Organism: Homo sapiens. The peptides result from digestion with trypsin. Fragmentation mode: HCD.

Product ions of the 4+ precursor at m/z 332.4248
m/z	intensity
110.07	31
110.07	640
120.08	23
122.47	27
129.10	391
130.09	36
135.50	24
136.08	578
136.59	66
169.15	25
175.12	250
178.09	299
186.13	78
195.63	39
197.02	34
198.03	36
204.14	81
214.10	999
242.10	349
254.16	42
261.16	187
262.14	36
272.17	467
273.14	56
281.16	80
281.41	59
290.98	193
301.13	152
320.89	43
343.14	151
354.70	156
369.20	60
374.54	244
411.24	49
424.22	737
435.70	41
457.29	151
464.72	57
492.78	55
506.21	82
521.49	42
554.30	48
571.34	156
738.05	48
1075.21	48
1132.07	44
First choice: (ac)-YHYIHNGKPR (confidence 99%)
PTMs: acetylation on the N-terminus | Elemental formula: C61H87N19O15 | Share of listed intensity explained: 52% | Backbone bonds with an ion: 8 of 9 | Protein: Protein kinase C-binding protein NELL1 (NELL1, Q92832) | Protein's organism: Homo sapiens | Neutral mass: 1325.670 Da
Fragment matches:
- immonium H, 110.07
- immonium Y, 136.08
- y2²⁺, 136.59
- y1, 175.12
- a1, 178.09
- internal GK, 186.13
- y2-H2O, 254.16
- y2, 272.17
- internal HY-CO, 273.14
- y9⁴⁺, 281.16
- y9⁴⁺ isotope, 281.41
- internal HY, 301.13
- b2, 343.14
- y6²⁺, 354.70
- y9³⁺, 374.54
- y7²⁺, 411.24
- b6²⁺, 435.70
- y4, 457.29
- y8²⁺, 492.78
- b3, 506.21
- y5-NH3, 554.30
- y5, 571.34